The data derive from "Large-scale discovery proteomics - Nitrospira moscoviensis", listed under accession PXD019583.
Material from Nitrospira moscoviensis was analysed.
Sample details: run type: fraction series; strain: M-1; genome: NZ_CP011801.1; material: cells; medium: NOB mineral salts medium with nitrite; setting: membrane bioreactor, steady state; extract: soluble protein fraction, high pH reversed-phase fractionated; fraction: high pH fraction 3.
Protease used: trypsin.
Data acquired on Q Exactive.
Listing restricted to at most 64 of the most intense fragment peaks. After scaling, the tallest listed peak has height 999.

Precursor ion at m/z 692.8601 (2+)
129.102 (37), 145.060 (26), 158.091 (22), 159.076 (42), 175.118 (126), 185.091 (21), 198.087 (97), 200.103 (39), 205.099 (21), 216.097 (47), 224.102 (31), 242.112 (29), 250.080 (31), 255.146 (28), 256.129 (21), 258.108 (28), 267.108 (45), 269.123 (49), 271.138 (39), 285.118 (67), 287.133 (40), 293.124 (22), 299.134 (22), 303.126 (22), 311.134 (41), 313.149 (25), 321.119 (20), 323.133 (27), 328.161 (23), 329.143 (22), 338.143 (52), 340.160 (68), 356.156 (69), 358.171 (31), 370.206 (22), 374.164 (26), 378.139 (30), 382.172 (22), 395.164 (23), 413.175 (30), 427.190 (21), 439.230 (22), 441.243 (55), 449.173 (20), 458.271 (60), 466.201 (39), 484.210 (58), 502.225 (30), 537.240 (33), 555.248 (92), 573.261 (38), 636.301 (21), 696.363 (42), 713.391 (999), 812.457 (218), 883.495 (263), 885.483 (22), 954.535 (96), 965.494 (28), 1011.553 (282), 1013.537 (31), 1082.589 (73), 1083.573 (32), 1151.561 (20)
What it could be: {"GSASAGAAVPASPSVR": 0.99}
Modifications: none; Bonds covered: 10 of 15; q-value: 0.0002; Taxon: Nitrospira moscoviensis
Explained peaks: 713.391 y7, 1011.553 y11, 883.495 y9, 812.457 y8, 175.118 y1, 198.087 b3-H2O, 954.535 y10, 555.248 b8-H2O, 1082.589 y12, 356.156 b5-H2O, 285.118 b4-H2O, 458.271 y4, 484.210 b7-H2O, 441.243 y4-NH3, 216.097 b3, 159.076 SA internal, 696.363 y7-NH3, 287.133 ASAG internal, 200.103 AGA internal, 271.138 AGAA internal, 573.261 b8, 502.225 b7, 413.175 b6-H2O, 145.060 b2, 374.164 b5, 158.091 y1-NH3, 303.126 b4, 256.129 PAS internal, 185.091 SP internal